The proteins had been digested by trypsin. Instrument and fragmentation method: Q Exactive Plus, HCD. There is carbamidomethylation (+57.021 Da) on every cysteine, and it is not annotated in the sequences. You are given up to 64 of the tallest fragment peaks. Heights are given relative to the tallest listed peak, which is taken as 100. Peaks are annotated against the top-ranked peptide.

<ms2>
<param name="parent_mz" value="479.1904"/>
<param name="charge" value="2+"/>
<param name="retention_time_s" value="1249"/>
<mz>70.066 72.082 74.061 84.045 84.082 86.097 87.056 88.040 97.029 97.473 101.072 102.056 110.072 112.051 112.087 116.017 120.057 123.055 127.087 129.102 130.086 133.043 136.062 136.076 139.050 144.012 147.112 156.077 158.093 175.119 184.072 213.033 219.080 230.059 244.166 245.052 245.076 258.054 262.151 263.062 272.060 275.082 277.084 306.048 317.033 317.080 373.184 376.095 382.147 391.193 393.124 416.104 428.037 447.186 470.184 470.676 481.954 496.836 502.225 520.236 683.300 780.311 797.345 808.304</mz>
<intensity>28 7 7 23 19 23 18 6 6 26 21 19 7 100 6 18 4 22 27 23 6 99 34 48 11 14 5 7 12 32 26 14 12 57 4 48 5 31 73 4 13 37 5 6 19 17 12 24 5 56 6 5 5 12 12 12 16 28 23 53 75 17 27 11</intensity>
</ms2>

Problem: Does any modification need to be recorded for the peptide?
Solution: Modifications to report: none.

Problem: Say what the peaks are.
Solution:
84.045 → E-H2O immonium
87.056 → N immonium
102.056 → E immonium
112.087 → R-NH3 immonium
133.043 → a1
136.076 → Y immonium
158.093 → y1-NH3
175.119 → y1
258.054 → b2-NH3
262.151 → y2
275.082 → b2
373.184 → y3-H2O
391.193 → y3
470.184 → precursor-H2O²⁺
470.676 → precursor-NH3²⁺
502.225 → y4-H2O
520.236 → y4
683.300 → y5
780.311 → y6-NH3
797.345 → y6

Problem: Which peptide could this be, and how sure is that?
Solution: CNYEESR (near certain, 99%)